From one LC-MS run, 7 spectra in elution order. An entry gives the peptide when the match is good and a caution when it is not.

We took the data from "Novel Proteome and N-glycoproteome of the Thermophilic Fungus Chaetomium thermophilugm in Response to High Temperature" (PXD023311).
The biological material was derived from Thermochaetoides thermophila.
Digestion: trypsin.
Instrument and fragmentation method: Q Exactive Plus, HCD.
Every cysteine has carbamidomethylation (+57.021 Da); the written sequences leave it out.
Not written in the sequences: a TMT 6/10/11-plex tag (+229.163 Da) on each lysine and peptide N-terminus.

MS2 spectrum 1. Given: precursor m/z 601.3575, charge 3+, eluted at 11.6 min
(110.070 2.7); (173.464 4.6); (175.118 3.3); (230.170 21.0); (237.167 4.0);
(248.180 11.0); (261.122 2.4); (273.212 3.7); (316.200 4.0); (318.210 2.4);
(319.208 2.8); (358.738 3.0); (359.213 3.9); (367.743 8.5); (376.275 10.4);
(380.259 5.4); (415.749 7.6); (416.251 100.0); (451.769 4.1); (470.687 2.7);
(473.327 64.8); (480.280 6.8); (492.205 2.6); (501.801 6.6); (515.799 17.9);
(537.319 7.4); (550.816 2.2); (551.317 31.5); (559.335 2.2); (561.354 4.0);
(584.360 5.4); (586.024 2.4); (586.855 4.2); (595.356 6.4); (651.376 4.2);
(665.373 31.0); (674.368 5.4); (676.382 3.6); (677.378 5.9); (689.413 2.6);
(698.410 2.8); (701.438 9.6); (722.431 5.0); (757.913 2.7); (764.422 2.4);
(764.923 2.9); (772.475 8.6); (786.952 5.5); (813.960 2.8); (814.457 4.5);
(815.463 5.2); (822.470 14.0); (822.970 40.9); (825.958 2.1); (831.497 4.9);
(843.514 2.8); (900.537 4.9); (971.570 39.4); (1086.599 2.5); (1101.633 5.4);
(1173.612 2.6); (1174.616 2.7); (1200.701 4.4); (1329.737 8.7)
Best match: EKN[+0.9840]AGAAVEPK
How sure: confident
Other contenders: none
Ion assignments: 230.17 -> whole tag | 237.17 -> y2++ | 358.74 -> b2++ | 359.21 -> b1 | 376.28 -> y1 | 416.25 -> b3++ | 451.77 -> b4++ | 473.33 -> y2 | 480.28 -> b5++ | 515.80 -> b6++ | 551.32 -> b7++ | 584.36 -> y3-H2O | 595.36 -> parent-H2O+++ | 665.37 -> b9++ | 701.44 -> y4 | 722.43 -> y10++ | 772.48 -> y5 | 831.50 -> b3 | 843.51 -> y6 | 900.54 -> y7 | 971.57 -> y8 | 1086.60 -> y9 | 1101.63 -> b7 | 1200.70 -> b8 | 1329.74 -> b9

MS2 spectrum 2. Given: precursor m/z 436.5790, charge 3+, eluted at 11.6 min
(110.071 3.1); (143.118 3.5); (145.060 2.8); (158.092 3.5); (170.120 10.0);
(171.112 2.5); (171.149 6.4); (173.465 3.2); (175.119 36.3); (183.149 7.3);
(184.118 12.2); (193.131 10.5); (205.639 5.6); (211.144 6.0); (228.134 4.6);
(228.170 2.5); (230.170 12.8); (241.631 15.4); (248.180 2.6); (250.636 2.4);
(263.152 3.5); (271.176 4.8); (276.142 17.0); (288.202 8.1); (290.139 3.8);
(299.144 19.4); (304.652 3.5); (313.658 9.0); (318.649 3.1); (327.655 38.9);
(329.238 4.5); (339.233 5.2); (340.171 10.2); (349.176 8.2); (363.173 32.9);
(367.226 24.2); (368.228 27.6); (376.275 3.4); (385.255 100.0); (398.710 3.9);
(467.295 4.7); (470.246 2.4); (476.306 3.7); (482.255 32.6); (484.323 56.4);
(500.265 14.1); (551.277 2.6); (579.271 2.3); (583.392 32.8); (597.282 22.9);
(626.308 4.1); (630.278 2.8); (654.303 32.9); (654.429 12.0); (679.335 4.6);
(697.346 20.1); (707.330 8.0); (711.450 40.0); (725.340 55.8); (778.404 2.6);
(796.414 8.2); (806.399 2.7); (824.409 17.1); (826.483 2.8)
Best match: HDN[+0.9840]GAVVPLR
How sure: confident
Other contenders: none
Ion assignments: 110.07 -> imm H | 143.12 -> int(AV-CO) | 158.09 -> y1-NH3 | 171.11 -> int(AV) | 175.12 -> y1 | 183.15 -> int(PL-CO) | 184.12 -> b1++ | 193.13 -> y3++ | 211.14 -> int(PL) | 228.13 -> int(GAV) | 230.17 -> whole tag | 241.63 -> b2++ | 271.18 -> y2-NH3 | 288.20 -> y2 | 290.14 -> b3-H2O++ | 299.14 -> b3++ | 318.65 -> b4-H2O++ | 327.66 -> b4++ | 339.23 -> a1 | 363.17 -> b5++ | 367.23 -> b1 | 368.23 -> y3-NH3 | 385.26 -> y3 | 467.30 -> y4-NH3 | 482.26 -> b2 | 484.32 -> y4 | 579.27 -> b3-H2O | 583.39 -> y5 | 597.28 -> b3 | 626.31 -> a4 | 654.30 -> b4 | 654.43 -> y6 | 697.35 -> a5 | 707.33 -> b5-H2O | 711.45 -> y7 | 725.34 -> b5 | 796.41 -> a6 | 806.40 -> b6-H2O | 824.41 -> b6 | 826.48 -> y8

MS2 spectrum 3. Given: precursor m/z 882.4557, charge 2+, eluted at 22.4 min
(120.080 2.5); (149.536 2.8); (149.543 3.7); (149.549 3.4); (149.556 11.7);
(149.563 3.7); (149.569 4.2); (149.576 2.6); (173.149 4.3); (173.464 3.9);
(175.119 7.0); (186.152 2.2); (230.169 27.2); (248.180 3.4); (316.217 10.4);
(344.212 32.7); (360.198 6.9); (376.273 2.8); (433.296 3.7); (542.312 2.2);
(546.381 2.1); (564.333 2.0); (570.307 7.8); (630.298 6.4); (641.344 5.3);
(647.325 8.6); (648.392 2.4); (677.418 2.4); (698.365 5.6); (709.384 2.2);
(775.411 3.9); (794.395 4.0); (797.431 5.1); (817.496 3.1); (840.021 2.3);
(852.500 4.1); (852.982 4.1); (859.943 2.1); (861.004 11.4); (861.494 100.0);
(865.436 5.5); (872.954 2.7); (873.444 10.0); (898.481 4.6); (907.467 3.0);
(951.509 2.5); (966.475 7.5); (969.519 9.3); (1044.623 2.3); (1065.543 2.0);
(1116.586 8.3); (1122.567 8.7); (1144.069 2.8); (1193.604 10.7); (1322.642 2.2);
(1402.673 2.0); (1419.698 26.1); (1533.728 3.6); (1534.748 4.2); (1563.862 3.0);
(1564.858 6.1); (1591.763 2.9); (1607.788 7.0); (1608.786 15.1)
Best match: NPEAGVTAFPNNFR picked at isotope +1
How sure: confident
Other contenders: none
Ion assignments: 120.08 -> imm F | 175.12 -> y1 | 230.17 -> whole tag | 316.22 -> a1 | 344.21 -> b1 | 542.31 -> a3 | 570.31 -> b3 | 630.30 -> y5-NH3 | 641.34 -> b4 | 647.33 -> y5 | 698.37 -> b5 | 794.40 -> y6 | 797.43 -> b6 | 865.44 -> y7 | 872.95 -> parent-H2O++ | 873.44 -> parent-NH3++ | 898.48 -> b7 | 951.51 -> b8-H2O | 966.48 -> y8 | 969.52 -> b8 | 1065.54 -> y9 | 1116.59 -> b9 | 1122.57 -> y10 | 1193.60 -> y11 | 1322.64 -> y12 | 1402.67 -> y13-NH3 | 1419.70 -> y13

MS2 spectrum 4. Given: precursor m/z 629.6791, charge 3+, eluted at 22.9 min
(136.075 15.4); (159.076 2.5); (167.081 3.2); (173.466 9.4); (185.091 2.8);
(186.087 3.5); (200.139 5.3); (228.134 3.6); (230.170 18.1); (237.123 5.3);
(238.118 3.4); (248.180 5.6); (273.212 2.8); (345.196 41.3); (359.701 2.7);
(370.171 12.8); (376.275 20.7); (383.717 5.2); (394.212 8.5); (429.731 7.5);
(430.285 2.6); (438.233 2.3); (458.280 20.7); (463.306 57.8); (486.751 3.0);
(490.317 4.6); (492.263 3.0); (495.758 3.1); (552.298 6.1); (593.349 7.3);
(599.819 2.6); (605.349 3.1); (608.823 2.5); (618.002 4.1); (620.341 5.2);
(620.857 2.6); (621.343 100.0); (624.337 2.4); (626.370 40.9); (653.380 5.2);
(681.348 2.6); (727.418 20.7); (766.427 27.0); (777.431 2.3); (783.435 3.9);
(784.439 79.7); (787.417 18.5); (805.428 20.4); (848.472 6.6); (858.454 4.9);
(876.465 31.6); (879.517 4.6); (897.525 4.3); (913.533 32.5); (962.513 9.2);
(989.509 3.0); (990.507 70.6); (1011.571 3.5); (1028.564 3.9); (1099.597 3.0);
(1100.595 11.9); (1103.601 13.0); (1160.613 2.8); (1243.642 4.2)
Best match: DLADRLM[+15.9949]AGFSSK picked at isotope +2
How sure: fairly confident
Other contenders: none
Ion assignments: 230.17 -> whole tag | 345.20 -> b1 | 376.28 -> y1 | 430.29 -> a2 | 458.28 -> b2 | 463.31 -> y2 | 486.75 -> y7++ | 621.34 -> y9++ | 913.53 -> b6

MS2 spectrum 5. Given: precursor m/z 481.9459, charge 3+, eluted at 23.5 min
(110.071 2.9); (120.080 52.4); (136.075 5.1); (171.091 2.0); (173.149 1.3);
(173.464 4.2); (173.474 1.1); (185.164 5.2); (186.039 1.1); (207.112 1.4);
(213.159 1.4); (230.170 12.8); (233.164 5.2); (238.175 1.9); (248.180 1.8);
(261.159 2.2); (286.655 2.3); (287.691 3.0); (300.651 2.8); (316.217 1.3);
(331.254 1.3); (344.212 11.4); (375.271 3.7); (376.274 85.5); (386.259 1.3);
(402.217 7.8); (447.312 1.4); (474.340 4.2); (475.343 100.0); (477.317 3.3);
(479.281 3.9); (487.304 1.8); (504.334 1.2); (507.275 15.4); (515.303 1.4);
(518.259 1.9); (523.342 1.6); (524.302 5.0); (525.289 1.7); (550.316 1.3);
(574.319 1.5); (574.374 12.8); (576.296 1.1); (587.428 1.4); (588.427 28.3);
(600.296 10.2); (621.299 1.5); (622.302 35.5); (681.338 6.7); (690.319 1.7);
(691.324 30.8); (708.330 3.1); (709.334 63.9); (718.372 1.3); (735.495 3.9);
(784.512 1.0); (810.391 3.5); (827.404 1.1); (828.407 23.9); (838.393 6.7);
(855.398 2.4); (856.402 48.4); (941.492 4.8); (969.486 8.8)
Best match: NYN[+0.9840]SFLVK
How sure: confident
Other contenders: none
Ion assignments: 120.08 -> imm F | 136.08 -> imm Y | 185.16 -> int(LV-CO) | 213.16 -> int(LV) | 230.17 -> whole tag | 233.16 -> int(FL-CO) | 238.18 -> y2++ | 261.16 -> int(FL) | 316.22 -> a1 | 344.21 -> b1 | 376.27 -> y1 | 475.34 -> y2 | 479.28 -> a2 | 507.28 -> b2 | 588.43 -> y3 | 622.30 -> b3 | 681.34 -> a4 | 691.32 -> b4-H2O | 709.33 -> b4 | 735.50 -> y4 | 828.41 -> a5 | 838.39 -> b5-H2O | 856.40 -> b5 | 941.49 -> a6 | 969.49 -> b6

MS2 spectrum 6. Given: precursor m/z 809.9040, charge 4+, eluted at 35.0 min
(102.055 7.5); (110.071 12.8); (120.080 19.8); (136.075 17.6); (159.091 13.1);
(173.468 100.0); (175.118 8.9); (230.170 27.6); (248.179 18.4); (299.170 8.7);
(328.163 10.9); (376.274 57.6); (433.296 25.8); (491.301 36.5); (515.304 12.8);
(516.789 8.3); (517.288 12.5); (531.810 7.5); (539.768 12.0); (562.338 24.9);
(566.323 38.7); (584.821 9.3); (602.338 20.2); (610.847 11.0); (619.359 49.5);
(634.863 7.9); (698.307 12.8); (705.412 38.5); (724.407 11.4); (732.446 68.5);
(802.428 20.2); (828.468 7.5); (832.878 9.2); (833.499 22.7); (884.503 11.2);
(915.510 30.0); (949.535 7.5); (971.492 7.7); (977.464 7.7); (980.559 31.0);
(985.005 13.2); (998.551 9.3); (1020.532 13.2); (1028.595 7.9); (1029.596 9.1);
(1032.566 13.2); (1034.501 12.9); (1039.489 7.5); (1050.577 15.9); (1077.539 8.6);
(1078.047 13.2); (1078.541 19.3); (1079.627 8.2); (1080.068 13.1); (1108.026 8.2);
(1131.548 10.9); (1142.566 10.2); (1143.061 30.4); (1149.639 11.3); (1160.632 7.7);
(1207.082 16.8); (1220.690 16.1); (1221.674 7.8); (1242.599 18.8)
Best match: SIEGWIIMVTNVHEEADEEAIQDK, carrying a sodium ion in place of a proton (+21.982 Da) at an undetermined site
How sure: tentative
Other contenders: none
Ion assignments: 102.06 -> imm E | 110.07 -> imm H | 159.09 -> imm W | 230.17 -> whole tag | 376.27 -> y1 | 491.30 -> y2 | 602.34 -> y3-NH3 | 619.36 -> y3 | 732.45 -> y4 | 802.43 -> b5 | 832.88 -> y12++ | 915.51 -> b6 | 1028.60 -> b7 | 1029.60 -> b7 iso1 | 1039.49 -> y16++ | 1077.54 -> b17++ | 1078.05 -> b17++ iso1 | 1078.54 -> b17++ iso2

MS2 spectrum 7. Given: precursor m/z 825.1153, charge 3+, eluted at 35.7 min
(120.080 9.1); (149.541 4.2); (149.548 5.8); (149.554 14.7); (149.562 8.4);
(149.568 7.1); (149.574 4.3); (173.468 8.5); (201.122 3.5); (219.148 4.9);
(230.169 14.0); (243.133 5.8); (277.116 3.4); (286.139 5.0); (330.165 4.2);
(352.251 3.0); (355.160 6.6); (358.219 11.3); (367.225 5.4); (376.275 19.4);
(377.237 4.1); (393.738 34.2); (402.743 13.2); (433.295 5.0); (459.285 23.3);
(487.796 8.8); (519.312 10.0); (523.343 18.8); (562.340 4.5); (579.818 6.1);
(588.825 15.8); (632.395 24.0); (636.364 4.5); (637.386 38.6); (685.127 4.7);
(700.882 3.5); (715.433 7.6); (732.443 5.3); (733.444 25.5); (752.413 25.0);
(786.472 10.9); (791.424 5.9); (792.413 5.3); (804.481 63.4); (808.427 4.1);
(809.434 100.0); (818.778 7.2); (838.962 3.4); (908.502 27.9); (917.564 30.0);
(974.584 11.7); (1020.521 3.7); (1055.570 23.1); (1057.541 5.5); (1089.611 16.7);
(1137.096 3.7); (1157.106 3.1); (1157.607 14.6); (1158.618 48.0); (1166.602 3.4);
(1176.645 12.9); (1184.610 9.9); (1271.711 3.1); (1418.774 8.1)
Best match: FAAITALGDSLEFVGN[+0.9840]NFK
How sure: fairly confident
Other contenders: none
Ion assignments: 120.08 -> imm F | 201.12 -> int(SL) | 230.17 -> whole tag | 243.13 -> int(LE) | 277.12 -> int(EF) | 286.14 -> int(LGD) | 330.17 -> int(SLE) | 376.28 -> y1 | 377.24 -> b1 | 519.31 -> b3 | 523.34 -> y2 | 632.40 -> b4 | 637.39 -> y3 | 715.43 -> b5-H2O | 733.44 -> b5 | 752.41 -> y4 | 786.47 -> b6-H2O | 792.41 -> y5-NH3 | 804.48 -> b6 | 809.43 -> y5 | 908.50 -> y6 | 917.56 -> b7 | 974.58 -> b8 | 1055.57 -> y7 | 1089.61 -> b9 | 1166.60 -> y8-H2O | 1176.65 -> b10 | 1184.61 -> y8 | 1271.71 -> b11-H2O | 1418.77 -> b12